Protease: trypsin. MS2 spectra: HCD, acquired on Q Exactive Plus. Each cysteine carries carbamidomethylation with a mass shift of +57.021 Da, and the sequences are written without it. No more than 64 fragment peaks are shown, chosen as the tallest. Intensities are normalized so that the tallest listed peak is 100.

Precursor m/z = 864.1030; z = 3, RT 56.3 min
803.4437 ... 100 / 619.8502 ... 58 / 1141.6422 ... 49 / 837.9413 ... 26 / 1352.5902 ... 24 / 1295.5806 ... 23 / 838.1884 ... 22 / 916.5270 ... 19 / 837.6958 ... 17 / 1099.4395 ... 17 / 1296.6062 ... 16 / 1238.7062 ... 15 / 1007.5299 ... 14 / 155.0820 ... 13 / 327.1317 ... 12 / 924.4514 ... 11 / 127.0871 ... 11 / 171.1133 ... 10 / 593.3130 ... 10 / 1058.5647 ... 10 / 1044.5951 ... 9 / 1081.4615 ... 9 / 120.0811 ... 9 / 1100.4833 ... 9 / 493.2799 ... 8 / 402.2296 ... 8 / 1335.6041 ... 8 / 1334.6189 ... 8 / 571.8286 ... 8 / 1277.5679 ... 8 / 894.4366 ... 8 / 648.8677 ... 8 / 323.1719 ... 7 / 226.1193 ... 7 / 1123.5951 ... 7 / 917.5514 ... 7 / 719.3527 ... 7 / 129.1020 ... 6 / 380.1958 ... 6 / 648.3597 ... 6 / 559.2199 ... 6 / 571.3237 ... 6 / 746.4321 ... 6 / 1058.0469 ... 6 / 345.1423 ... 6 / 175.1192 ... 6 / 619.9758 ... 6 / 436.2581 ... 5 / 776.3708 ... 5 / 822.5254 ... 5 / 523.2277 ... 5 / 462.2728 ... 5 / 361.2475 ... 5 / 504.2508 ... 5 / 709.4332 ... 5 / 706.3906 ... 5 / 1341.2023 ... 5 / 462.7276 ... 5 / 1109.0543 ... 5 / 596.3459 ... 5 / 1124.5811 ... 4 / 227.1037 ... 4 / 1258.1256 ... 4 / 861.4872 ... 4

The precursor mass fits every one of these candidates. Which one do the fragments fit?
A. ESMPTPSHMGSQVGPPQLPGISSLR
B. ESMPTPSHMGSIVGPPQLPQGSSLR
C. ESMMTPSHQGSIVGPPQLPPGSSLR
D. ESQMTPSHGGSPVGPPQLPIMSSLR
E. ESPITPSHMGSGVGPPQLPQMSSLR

D = ESQMTPSHGGSPVGPPQLPIMSSLR.

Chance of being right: 90%
What each peak is: internal GP-CO (127.0871), internal GP (155.0820), y(1) (175.1192), internal PQ (226.1193), internal PPQ (323.1719), b(3)-H2O (327.1317), b(3) (345.1423), internal GPPQ (380.1958), y(7)^2 (402.2296), internal PPQL (436.2581), y(4) (462.2728), internal PSHGGS (523.2277), b(5)-H2O (559.2199), y(10)^2 (571.3237), y(10)^2 isotope (571.8286), y(5) (593.3130), y(11)^2 (619.8502), y(12)^2 (648.3597), y(6) (706.3906), y(14)^2 (746.4321), y(7) (803.4437), y(17)-H2O^2 (837.9413), b(18)^2 (894.4366), y(8) (916.5270), y(20)^2 (1007.5299), y(9) (1044.5951), y(21)^2 (1058.0469), b(11) (1099.4395), y(22)^2 (1123.5951), y(10) (1141.6422), y(11) (1238.7062), b(13)-H2O (1277.5679), b(13) (1295.5806), b(14) (1352.5902)